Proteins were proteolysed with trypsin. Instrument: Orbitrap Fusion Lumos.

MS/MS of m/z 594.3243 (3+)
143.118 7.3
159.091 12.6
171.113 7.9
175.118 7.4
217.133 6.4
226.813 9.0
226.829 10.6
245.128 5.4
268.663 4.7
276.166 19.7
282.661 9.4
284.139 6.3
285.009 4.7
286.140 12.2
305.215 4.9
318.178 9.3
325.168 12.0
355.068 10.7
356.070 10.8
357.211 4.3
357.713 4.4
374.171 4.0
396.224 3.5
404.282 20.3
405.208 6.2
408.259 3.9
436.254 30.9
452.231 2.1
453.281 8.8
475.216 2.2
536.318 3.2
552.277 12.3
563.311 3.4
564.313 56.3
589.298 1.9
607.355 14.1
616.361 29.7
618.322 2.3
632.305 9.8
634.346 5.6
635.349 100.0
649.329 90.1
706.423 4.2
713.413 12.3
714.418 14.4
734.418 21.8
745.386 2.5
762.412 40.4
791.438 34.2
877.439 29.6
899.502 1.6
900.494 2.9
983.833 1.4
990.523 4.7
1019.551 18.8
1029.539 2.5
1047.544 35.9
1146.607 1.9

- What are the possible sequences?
  (tmtpro)-MQAVGLDLPFQ(deam)TR, probability 99%

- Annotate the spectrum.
  175.118 -> y1; 276.166 -> y2; 405.208 -> y3; 552.277 -> y4; 649.329 -> y5; 325.168 -> y5++; 762.412 -> y6; 877.439 -> y7; 990.523 -> y8; 1047.544 -> y9; 1146.607 -> y10; 436.254 -> b1; 564.313 -> b2; 635.349 -> b3; 734.418 -> b4; 791.438 -> b5; 1019.551 -> b7; 632.305 -> y5-NH3; 745.386 -> y6-NH3; 1029.539 -> y9-H2O; 618.322 -> b3-NH3; 408.259 -> a1; 536.318 -> a2; 607.355 -> a3; 706.423 -> a4; 143.118 -> internal-AV-CO; 171.113 -> internal-AV; 217.133 -> internal-PF-CO; 245.128 -> internal-PF; 286.140 -> internal-GLD; 374.171 -> internal-PFQ(deam); 475.216 -> internal-PFQ(deam)T; 305.215 -> intact tag

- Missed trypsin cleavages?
  It has none.